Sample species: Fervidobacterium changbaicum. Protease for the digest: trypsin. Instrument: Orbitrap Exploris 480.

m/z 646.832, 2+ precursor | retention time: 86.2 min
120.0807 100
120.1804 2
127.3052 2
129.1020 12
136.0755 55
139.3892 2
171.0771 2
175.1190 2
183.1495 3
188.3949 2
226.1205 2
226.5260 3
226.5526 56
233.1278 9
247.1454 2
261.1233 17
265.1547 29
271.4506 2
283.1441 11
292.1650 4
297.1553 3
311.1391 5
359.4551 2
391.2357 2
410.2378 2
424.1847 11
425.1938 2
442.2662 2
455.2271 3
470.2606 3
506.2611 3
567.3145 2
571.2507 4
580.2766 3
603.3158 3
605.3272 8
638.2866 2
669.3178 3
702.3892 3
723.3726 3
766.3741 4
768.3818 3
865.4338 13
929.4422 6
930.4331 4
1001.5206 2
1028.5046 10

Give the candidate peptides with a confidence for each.
YKVDVPYYFV
Match confidence: 0.99

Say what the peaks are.
120.08 -> Imm-F, 136.08 -> Imm-Y, 233.13 -> int PY-CO, 247.15 -> y2-H2O+, 261.12 -> int PY, 265.15 -> y2+, 283.14 -> int YF-CO, 292.17 -> b2+, 311.14 -> int YF, 391.24 -> b3+, 424.18 -> int PYY, 442.27 -> int KVDV, 506.26 -> b4+, 571.25 -> int PYYF, 605.33 -> b5+, 702.39 -> b6+, 865.43 -> b7+, 1028.50 -> b8+

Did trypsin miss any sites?
Yes, 1; the enzyme did not cut after K2.

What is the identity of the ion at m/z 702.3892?
m/z 702.3892 is assigned as b6+, that is, the first 6 residues (YKVDVP), charge 1+.

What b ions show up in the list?
b2, b3, b4, b5, b6, b7 and b8.

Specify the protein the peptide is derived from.
Dipeptide epimerase (CBS1_07575, A0ABX5QT33), residues 333 to 342.